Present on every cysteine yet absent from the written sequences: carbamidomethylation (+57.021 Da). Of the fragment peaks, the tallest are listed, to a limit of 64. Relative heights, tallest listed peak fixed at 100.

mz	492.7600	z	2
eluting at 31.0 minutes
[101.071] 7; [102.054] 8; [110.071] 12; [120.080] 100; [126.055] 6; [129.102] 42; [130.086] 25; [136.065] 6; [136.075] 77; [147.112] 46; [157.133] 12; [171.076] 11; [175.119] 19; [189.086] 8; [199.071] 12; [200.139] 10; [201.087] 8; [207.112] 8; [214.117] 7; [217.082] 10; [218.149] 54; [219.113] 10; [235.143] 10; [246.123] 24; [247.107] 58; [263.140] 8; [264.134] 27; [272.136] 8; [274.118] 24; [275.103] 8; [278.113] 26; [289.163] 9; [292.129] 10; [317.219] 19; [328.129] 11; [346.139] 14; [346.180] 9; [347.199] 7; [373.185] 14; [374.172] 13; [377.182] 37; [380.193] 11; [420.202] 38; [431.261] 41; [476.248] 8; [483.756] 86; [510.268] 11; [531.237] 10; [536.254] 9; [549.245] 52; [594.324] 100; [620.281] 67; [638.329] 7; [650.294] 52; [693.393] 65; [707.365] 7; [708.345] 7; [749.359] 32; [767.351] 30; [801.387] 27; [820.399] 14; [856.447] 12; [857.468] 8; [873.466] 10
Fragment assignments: {"y5": 594.324, "prec-H2O(2+)": 483.756, "immonium Y": 136.075, "y6": 693.393, "y2": 218.149, "b5-H2O": 650.294, "y1": 147.112, "y1-H2O": 129.102, "y4": 431.261, "int VYN": 377.182, "b6-H2O": 749.359, "a2": 264.134, "int YN": 278.113, "y1-NH3": 130.086, "b2-H2O": 274.118, "y3": 317.219, "b3-H2O": 373.185, "b7-H2O": 820.399, "b3-NH3": 374.172, "y7": 856.447, "y2-H2O": 200.139, "int YV-CO": 235.143, "b2": 292.129, "b4-H2O": 536.254, "int VYNV": 476.248, "b2-NH3": 275.103, "int YV": 263.140, "int NV": 214.117, "y6(2+)": 347.199, "a1": 101.071}
Proposed peptide: QYVYNVAK
Confidence: 99%
Runners-up: none found
Modifications: none; Formula: C46H69N11O13; Bond coverage: 7 of 7; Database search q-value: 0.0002; Protein: Isovaleryl-CoA dehydrogenase, mitochondrial (IVD, P26440); Position in protein: 341-348; Organism: Homo sapiens
Probable second peptide in the scan: ESFAEMNR, charge 2, m/z 492.22; its peaks: y1 175.119, b2 217.082, y2 289.163, y3 420.202, y4 549.245, y5 620.281, y6 767.351

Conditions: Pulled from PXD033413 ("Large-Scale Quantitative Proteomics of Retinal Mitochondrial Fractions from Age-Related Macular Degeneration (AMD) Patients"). The sample under study is from Homo sapiens. Experimental condition: material: retinal pigment epithelium, organelle-enriched fraction; clinical group: early AMD (Minnesota Grading System stage 2). The enzyme used for digestion was trypsin. The data come from Orbitrap Fusion Lumos.